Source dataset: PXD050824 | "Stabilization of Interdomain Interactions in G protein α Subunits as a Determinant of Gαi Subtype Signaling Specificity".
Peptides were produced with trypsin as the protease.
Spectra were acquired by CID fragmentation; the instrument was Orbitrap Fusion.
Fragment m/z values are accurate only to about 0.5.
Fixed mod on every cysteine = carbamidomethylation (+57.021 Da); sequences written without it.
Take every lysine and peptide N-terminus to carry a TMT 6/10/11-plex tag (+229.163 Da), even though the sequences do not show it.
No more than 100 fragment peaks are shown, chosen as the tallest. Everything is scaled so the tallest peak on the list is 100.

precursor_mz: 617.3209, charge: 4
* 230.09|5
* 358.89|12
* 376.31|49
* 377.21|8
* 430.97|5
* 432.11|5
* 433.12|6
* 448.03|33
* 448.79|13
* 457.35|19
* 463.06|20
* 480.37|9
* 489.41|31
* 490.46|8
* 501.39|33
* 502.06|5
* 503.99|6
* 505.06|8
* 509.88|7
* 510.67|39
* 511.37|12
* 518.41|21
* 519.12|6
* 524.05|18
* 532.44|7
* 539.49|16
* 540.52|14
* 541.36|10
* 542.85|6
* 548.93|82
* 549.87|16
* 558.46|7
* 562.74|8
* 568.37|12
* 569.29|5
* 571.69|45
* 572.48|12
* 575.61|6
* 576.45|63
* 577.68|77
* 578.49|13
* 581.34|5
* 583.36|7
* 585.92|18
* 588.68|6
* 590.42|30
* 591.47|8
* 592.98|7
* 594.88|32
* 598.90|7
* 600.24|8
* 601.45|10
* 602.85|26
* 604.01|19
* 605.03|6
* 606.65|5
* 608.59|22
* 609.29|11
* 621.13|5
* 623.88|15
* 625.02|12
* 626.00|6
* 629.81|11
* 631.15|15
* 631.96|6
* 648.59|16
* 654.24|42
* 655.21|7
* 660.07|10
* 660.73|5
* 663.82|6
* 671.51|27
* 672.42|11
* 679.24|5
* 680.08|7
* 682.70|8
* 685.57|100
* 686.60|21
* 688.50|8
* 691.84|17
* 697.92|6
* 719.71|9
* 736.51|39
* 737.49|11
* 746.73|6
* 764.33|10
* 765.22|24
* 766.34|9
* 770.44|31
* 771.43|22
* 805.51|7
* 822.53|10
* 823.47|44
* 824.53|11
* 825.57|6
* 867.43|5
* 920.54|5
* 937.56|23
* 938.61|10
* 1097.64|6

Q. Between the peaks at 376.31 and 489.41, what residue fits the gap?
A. Between the peaks lies a gap of 113.10, matching leucine or isoleucine (L/I), for which the residue mass is 113.08.

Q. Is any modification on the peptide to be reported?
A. No.

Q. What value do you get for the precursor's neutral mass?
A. The calculation (m/z − 1.00728) × 4 returns 2465.254 Da.

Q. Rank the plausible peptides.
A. KEGSWWHCNSCSLK
Probability correct: 0.99

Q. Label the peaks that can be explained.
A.
mz,ion
376.31,y1
489.41,y2
576.45,y3
736.51,y4
823.47,y5
937.56,y6
1097.64,y7
358.89,b2²⁺
524.05,b5²⁺
685.57,b7²⁺
510.67,b8³⁺
822.53,b9²⁺
548.93,b9³⁺
577.68,b10³⁺
558.46,y3-H2O
805.51,y5-H2O
920.54,y6-NH3
688.50,a2
377.21,y1 13C
490.46,y2 13C
737.49,y4 13C
824.53,y5 13C
938.61,y6 13C

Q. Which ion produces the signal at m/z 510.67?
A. At m/z 510.67: b8³⁺, corresponding to the first 8 residues (KEGSWWHC), charge 3+.

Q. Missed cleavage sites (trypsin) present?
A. 1 found, after K1.